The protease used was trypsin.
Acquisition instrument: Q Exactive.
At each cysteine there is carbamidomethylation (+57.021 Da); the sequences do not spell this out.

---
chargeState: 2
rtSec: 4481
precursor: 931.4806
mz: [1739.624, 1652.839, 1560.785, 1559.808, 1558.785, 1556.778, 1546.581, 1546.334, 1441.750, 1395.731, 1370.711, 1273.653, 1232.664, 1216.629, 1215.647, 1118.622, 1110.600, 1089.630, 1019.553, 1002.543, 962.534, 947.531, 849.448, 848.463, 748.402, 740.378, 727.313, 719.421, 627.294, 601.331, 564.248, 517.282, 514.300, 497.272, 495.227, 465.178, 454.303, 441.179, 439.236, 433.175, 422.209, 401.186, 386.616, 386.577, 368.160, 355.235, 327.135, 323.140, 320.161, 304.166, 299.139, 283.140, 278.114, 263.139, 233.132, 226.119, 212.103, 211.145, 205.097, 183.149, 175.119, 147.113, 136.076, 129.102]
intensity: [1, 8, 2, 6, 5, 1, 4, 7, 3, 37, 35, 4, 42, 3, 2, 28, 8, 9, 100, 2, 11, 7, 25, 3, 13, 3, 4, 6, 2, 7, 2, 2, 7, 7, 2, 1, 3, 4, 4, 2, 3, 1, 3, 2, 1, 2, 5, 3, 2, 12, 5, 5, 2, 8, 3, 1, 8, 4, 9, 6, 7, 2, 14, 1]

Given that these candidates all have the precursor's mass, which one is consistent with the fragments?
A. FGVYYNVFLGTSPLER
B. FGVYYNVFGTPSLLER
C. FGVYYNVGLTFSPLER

C: FGVYYNVGLTFSPLER.

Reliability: 0.99
Annotated peaks: 136.076: imm. Y | 175.119: y1 | 183.149: int. PL-CO | 205.097: b2 | 211.145: int. PL | 263.139: int. VY | 278.114: int. YN | 299.139: int. YY-CO | 304.166: b3 | 320.161: int. GVY | 327.135: int. YY | 441.179: int. YYN | 497.272: y4-NH3 | 514.300: y4 | 601.331: y5 | 727.313: b6-NH3 | 748.402: y6 | 849.448: y7 | 962.534: y8 | 1019.553: y9 | 1118.622: y10 | 1215.647: y11-NH3 | 1232.664: y11 | 1395.731: y12 | 1558.785: b14